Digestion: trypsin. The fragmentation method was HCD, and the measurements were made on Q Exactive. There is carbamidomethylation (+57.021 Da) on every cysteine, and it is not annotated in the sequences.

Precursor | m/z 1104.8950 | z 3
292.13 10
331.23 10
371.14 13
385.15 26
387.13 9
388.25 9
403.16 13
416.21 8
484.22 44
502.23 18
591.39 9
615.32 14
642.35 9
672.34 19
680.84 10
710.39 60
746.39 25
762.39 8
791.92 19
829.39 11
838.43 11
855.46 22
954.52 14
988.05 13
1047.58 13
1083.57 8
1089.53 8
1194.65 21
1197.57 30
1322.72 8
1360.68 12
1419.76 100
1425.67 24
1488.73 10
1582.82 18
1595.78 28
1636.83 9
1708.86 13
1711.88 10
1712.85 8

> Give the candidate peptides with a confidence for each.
{"LASELQNVVENYQIEYPQFNNLDFLLAK": "99%"}

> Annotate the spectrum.
int(YQ) (292.13), y3 (331.23), y5 (591.39), b6 (642.35), y12^2 (710.39), y13^2 (791.92), b8-NH3 (838.43), b8 (855.46), b9 (954.52), y9 (1047.58), b10 (1083.57), y10 (1194.65), y11 (1322.72), b12 (1360.68), y12 (1419.76), b13 (1488.73), y13 (1582.82), y14 (1711.88), b15-H2O (1712.85)

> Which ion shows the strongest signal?
The signal at m/z 1419.76 corresponds to y12, namely the last 12 residues (PQFNNLDFLLAK), charge 1+.